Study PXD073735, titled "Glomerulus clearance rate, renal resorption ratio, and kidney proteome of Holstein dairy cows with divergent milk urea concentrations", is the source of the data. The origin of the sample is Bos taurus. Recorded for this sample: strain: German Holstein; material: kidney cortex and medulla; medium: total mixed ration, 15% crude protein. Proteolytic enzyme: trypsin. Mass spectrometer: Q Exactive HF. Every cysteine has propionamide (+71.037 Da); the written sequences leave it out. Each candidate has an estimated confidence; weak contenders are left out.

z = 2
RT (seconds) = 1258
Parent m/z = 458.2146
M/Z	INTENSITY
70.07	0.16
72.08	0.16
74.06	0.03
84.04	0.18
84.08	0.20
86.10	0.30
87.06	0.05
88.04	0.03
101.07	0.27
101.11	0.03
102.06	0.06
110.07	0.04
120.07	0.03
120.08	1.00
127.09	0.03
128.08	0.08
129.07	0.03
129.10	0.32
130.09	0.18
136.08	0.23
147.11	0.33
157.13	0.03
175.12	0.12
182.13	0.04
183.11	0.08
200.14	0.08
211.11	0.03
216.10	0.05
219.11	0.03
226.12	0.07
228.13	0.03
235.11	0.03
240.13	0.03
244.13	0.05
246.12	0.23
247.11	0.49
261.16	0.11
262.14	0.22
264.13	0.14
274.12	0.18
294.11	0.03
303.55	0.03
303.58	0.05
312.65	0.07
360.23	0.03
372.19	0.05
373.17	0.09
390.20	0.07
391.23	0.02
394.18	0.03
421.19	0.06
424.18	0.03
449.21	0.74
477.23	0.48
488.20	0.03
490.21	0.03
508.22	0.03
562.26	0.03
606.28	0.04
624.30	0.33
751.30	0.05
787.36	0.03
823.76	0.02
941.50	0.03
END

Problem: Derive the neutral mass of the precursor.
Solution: Applying (m/z − 1.00728) × 2 yields 914.415 Da.

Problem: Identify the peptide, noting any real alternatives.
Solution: QYFSQDK
Posterior probability: 0.99
Could also be: none

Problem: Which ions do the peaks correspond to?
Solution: 84.04: immonium Q-17, 84.08: immonium K-17, 88.04: immonium D, 101.07: a_1, 101.11: immonium K, 120.08: immonium F, 129.10: y_1-18, 130.09: y_1-17, 136.08: immonium Y, 147.11: y_1, 216.10: internal-SQ, 235.11: internal-FS, 244.13: y_2-18, 262.14: y_2, 264.13: a_2, 274.12: b_2-18, 312.65: y_5^2+, 372.19: y_3-18, 373.17: y_3-17, 390.20: y_3, 394.18: y_6^2+, 421.19: b_3-18, 449.21: parent-18^2+, 477.23: y_4, 508.22: b_4-18, 606.28: y_5-18, 624.30: y_5, 751.30: b_6-18, 787.36: y_6

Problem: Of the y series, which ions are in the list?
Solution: y1, y2, y3, y4, y5 and y6.